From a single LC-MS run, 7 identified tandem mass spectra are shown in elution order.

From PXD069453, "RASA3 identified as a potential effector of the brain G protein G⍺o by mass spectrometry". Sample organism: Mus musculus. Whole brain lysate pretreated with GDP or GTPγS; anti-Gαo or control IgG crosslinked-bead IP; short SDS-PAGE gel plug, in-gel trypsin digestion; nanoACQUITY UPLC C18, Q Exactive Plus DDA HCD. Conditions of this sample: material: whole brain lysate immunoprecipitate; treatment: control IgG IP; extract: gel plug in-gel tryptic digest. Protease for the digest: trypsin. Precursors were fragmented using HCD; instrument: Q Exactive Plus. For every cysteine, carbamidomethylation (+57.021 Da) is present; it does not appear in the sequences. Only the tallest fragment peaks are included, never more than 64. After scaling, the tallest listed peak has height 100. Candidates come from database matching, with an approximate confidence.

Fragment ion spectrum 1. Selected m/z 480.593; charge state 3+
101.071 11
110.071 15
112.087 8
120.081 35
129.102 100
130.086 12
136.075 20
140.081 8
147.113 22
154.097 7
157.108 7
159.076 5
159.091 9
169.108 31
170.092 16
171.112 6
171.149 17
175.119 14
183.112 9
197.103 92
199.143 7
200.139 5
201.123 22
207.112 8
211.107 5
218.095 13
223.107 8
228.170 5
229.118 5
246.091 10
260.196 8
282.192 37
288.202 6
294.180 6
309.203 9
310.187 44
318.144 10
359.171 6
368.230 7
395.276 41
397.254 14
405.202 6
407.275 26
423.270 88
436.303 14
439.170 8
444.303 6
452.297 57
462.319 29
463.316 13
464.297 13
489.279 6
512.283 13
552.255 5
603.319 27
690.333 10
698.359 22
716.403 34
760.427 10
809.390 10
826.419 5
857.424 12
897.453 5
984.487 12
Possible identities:
  VKEVSAQWDHLK, probability 90%
Bonds covered: 9 of 11; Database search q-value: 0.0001; Protein match: Spectrin beta chain, erythrocytic (Sptb, P15508); Observed mass: 1438.757 Da
Ions assigned:
- imm. Q, 101.071
- imm. H, 110.071
- y1-H2O, 129.102
- y1-NH3, 130.086
- y1, 147.113
- imm. W, 159.091
- b2, 228.170
- y2, 260.196
- y3, 397.254
- y6-NH3++, 405.202
- y4, 512.283
- y5, 698.359
- y6-NH3, 809.390
- y6, 826.419
- y7, 897.453
- y8, 984.487

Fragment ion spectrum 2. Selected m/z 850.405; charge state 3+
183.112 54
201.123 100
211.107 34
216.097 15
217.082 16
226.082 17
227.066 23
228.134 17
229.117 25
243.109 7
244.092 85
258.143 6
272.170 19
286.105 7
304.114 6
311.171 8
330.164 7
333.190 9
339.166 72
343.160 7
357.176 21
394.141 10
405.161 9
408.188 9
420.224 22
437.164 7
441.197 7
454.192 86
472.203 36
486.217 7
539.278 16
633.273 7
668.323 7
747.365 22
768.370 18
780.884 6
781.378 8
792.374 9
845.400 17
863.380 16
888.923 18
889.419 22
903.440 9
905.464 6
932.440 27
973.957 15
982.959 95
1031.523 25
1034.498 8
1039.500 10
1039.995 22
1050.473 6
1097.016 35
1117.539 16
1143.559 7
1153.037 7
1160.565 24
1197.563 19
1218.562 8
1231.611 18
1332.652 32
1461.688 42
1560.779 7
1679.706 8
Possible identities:
  EVQDITSSEVETAEQRPTESWK, probability 99%
Bonds covered: 16 of 21; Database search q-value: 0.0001; Protein match: Phostensin (Ppp1r18, Q8BQ30); Observed mass: 2548.193 Da
Ions assigned:
- a2, 201.123
- b2-H2O, 211.107
- internal QD-CO, 216.097
- internal SE, 217.082
- internal VQ, 228.134
- b2, 229.117
- internal QD, 244.092
- internal SSE, 304.114
- internal DIT, 330.164
- y2, 333.190
- b3-H2O, 339.166
- internal VQD, 343.160
- b3, 357.176
- internal TSSE, 405.161
- y3, 420.224
- b4-H2O, 454.192
- b4, 472.203
- b6-H2O, 668.323
- y6, 747.365
- y13++, 780.884
- y13++ iso1, 781.378
- y14++, 845.400
- y15++, 888.923
- y15++ iso1, 889.419
- y16++, 932.440
- y17-H2O++, 973.957
- y17++, 982.959
- y8, 1031.523
- y18++, 1039.500
- y18++ iso1, 1039.995
- y19++, 1097.016
- y9, 1160.565
- y10, 1231.611
- y11, 1332.652
- y12, 1461.688

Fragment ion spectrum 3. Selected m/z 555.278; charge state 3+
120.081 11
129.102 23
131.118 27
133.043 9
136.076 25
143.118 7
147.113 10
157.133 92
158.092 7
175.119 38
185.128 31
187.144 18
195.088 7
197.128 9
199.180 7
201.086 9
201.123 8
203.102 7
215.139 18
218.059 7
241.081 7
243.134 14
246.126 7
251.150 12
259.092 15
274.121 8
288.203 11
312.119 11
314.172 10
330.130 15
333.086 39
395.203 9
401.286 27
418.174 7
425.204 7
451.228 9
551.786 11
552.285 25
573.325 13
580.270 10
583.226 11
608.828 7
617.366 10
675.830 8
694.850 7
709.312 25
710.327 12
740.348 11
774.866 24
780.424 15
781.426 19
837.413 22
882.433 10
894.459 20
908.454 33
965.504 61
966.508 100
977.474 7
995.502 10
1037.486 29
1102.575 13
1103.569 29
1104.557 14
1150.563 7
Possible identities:
  ALEEALEAKEEFER, probability 99%
Bonds covered: 10 of 13; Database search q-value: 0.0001; Protein match: Myosin-10 (Myh10, Q61879); Observed mass: 1662.812 Da
Ions assigned:
- imm. F, 120.081
- a2, 157.133
- y1-NH3, 158.092
- y1, 175.119
- b2, 185.128
- internal EEA-H2O, 312.119
- b3, 314.172
- internal EEA, 330.130
- b4-H2O, 425.204
- y3, 451.228
- y4, 580.270
- y11++, 675.830
- y5, 709.312
- y12++, 740.348
- y6, 837.413
- y7, 908.454
- y8, 1037.486
- y9, 1150.563

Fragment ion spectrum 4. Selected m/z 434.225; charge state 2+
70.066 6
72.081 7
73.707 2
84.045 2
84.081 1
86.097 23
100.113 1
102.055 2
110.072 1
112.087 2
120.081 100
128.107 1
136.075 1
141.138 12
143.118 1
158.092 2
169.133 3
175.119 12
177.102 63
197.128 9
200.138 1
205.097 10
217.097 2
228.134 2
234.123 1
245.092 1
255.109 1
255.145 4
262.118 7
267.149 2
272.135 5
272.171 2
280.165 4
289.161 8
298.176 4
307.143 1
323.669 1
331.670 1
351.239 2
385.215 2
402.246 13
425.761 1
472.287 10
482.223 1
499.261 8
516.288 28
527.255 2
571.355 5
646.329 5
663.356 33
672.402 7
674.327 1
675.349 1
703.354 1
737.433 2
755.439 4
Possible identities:
  GFFNLNR, probability 99%
Bonds covered: 5 of 6; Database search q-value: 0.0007; Protein match: Unconventional myosin-XVIIIa (Myo18a, Q9JMH9); Observed mass: 866.435 Da
Ions assigned:
- imm. L/I, 86.097
- imm. R-NH3, 112.087
- imm. F, 120.081
- y1-NH3, 158.092
- y1, 175.119
- a2, 177.102
- internal NL-CO, 200.138
- b2, 205.097
- internal NL, 228.134
- internal FN-CO, 234.123
- internal FN, 262.118
- y2-NH3, 272.135
- y2, 289.161
- y5-NH3++, 323.669
- y3-NH3, 385.215
- y3, 402.246
- y4-NH3, 499.261
- y4, 516.288
- y5-NH3, 646.329
- y5, 663.356

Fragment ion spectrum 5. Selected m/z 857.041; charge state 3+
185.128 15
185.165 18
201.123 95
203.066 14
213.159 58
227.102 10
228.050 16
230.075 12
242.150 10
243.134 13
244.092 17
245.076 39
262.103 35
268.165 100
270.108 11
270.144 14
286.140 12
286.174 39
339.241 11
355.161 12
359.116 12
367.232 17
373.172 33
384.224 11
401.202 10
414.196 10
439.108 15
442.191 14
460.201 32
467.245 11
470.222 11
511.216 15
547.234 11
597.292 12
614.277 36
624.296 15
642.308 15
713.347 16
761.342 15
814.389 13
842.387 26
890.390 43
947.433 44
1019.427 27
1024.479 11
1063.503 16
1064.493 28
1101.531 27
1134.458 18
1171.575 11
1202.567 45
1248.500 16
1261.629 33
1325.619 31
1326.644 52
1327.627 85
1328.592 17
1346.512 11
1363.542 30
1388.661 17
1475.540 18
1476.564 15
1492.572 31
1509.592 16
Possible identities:
  SLGDSSLATDLPSAKDDFEEDNNE, probability 90%
Bonds covered: 7 of 23; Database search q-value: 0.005; Protein match: Isoform 3 of Ankyrin-2 (Ank2, Q8C8R3-3); Observed mass: 2568.101 Da
Ions assigned:
- b2, 201.123
- y2-H2O, 244.092
- y2-NH3, 245.076
- y2, 262.103
- internal LAT-H2O, 268.165
- internal LGD, 286.140
- internal LAT, 286.174
- b4-H2O, 355.161
- y3-NH3, 359.116
- b4, 373.172
- internal PSAK, 384.224
- internal LATD, 401.202
- b5-H2O, 442.191
- b5, 460.201
- b6, 547.234
- internal PSAKDD, 614.277
- b7-H2O, 642.308
- b8-H2O, 713.347
- b9-H2O, 814.389
- b10, 947.433
- y13-NH3, 1492.572
- y13, 1509.592

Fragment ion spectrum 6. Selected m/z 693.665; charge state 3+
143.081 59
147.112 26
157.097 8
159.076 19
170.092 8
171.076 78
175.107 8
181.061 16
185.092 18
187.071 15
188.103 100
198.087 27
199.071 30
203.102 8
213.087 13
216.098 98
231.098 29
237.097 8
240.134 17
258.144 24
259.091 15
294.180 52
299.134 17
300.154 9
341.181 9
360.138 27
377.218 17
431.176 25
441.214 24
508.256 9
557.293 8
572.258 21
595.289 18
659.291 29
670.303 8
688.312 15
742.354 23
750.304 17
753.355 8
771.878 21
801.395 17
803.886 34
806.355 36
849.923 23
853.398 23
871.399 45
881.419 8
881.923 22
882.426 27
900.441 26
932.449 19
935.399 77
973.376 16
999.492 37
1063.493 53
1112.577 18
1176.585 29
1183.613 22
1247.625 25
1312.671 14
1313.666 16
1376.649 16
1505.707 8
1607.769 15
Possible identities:
  NTTGVTEEALKEFSMM[Oxidation]FK, probability 95%
Bonds covered: 16 of 17; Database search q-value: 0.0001; Protein match: Spectrin alpha chain, non-erythrocytic 1 (Sptan1, P16546); Observed mass: 2077.973 Da
Ions assigned:
- y1, 147.112
- internal GV, 157.097
- internal TG, 159.076
- internal TT-CO, 175.107
- internal TT-H2O, 185.092
- a2, 188.103
- b2-H2O, 198.087
- b2-NH3, 199.071
- internal TT, 203.102
- internal TE-H2O, 213.087
- b2, 216.098
- internal TE, 231.098
- internal KE-H2O, 240.134
- internal KE, 258.144
- internal EE, 259.091
- y2, 294.180
- b3-H2O, 299.134
- internal TEE, 360.138
- y3-CH4SO, 377.218
- internal TEEA, 431.176
- y3, 441.214
- y4-CH4SO, 508.256
- y4, 572.258
- y5-CH4SO, 595.289
- y5, 659.291
- y6-CH4SO, 742.354
- y12++, 753.355
- y13-CH4SO++, 771.878
- y13++, 803.886
- y6, 806.355
- y15-CH4SO++, 849.923
- y14++, 853.398
- y7-CH4SO, 871.399
- y15++, 881.923
- y15++ iso1, 882.426
- y16-CH4SO++, 900.441
- y16++, 932.449
- y7, 935.399
- y8-CH4SO, 999.492
- y8, 1063.493
- y9-CH4SO, 1112.577
- y9, 1176.585
- y10-CH4SO, 1183.613
- y10, 1247.625
- y11, 1376.649
- y12, 1505.707

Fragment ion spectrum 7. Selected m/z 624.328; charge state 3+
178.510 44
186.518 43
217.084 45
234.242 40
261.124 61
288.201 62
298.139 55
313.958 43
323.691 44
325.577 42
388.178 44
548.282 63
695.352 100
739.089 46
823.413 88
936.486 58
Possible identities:
  DTVVLPYFLQFMELR, probability 90%
Bonds covered: 6 of 14; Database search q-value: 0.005; Protein match: A-kinase anchor protein 10, mitochondrial (Akap10, O88845); Observed mass: 1869.962 Da
Ions assigned:
- b2, 217.084
- internal PY, 261.124
- y2, 288.201
- b3-H2O, 298.139
- y4, 548.282
- y5, 695.352
- y6, 823.413
- y7, 936.486